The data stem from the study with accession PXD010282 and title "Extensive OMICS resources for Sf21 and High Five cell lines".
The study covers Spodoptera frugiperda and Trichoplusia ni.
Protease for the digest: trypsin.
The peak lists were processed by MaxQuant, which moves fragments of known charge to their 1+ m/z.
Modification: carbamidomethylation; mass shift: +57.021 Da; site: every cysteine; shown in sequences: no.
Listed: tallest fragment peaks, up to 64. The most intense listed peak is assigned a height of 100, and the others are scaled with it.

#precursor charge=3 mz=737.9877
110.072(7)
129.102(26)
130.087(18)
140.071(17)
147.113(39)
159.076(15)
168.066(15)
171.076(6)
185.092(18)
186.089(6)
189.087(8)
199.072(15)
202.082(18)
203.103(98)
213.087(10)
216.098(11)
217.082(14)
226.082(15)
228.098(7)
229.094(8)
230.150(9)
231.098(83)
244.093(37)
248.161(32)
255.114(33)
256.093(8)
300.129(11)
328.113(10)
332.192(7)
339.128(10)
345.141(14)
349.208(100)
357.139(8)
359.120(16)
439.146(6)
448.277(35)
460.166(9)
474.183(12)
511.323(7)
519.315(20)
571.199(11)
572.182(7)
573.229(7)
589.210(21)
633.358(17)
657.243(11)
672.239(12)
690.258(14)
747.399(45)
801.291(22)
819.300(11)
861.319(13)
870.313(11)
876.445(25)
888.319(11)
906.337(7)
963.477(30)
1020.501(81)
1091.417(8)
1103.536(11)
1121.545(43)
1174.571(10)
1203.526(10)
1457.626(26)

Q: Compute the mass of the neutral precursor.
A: That works out to 2210.941 Da: (m/z − 1.00728) × 3.

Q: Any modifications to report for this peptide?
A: None.

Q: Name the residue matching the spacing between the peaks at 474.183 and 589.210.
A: Between the peaks lies a gap of 115.027, matching aspartate (D), for which the residue mass is 115.027.

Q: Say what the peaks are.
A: 349.21: y3, 203.10: a2, 231.10: b2, 1020.50: y10, 747.40: y7, 1121.55: y11, 147.11: y1, 244.09: int EN, 448.28: y4, 248.16: y2, 963.48: y9, 129.10: y1-H2O, 876.45: y8, 801.29: b7-H2O, 589.21: b5, 519.32: y5, 202.08: int SN, 130.09: y1-NH3, 633.36: y6, 359.12: int NED, 199.07: int DT-H2O, 226.08: int EN-H2O, 159.08: int TG, 345.14: b3, 690.26: b6, 217.08: int DT, 474.18: b4, 571.20: b5-H2O, 1103.54: y11-H2O, 300.13: int NNA, 888.32: b8-H2O, 216.10: int EN-CO, 819.30: b7, 328.11: b3-NH3, 1174.57: y12-H2O, 213.09: b2-H2O, 460.17: int NEDT, 230.15: y2-H2O, 1091.42: b10, 189.09: int DT-CO, 229.09: int NN, 572.18: b5-NH3, 906.34: b8, 186.09: int NA

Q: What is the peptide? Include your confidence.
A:
* TENEDTESNATGSENNAVTTK | 0.99

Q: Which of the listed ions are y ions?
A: y1, y2, y3, y4, y5, y6, y7, y8, y9, y10 and y11.